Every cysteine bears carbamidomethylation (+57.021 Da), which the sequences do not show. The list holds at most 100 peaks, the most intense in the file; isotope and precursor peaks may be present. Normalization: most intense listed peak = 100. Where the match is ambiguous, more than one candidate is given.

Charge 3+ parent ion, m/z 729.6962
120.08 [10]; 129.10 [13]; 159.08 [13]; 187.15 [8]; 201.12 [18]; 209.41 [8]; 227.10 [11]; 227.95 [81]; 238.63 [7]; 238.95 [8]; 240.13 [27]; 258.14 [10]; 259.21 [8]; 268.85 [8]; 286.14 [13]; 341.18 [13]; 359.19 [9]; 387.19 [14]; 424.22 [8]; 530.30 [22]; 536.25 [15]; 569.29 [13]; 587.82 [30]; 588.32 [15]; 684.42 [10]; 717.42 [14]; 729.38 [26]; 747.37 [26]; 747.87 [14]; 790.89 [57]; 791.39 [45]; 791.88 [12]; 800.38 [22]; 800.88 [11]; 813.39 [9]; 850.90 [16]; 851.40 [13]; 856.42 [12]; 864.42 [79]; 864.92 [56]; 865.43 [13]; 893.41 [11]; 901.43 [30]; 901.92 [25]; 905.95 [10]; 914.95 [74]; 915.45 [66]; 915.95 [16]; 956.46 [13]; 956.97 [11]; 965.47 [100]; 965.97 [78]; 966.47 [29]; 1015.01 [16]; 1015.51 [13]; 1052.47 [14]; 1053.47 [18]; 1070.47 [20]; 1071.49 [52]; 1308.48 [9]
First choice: GTVTTFSGFDDRADAETLRK 0.90
Mods: none | Elemental formula: C93H147N27O34 | Calculated mass: 2186.0604 Da | Mass error: +2.9 ppm | Explained intensity: 61% | Bond coverage: 9 of 19 | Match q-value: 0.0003
Annotation:
120.08 immonium F
129.10 y1-18
159.08 b2
201.12 internal-TV
240.13 b3-18
258.14 b3
341.18 b4-18
359.19 b4
530.30 y9^2
587.82 y10^2
588.32 y10^2 M+1
717.42 y6
747.37 y13^2
747.87 y13^2 M+1
790.89 y14^2
864.42 y15^2
864.92 y15^2 M+1
865.43 y15^2 M+2
905.95 y16-18^2
914.95 y16^2
915.45 y16^2 M+1
915.95 y16^2 M+2
956.46 y17-18^2
956.97 y17-18^2 M+1
965.47 y17^2
965.97 y17^2 M+1
966.47 y17^2 M+2
1015.01 y18^2
1015.51 y18^2 M+1

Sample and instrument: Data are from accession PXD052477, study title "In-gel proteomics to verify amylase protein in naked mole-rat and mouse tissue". Organisms in this study: Mus musculus and Heterocephalus glaber. Conditions of this sample: extract: in-gel tryptic digest. Proteins were proteolysed with trypsin. Instrument: Orbitrap Exploris 480 (fragmentation by HCD).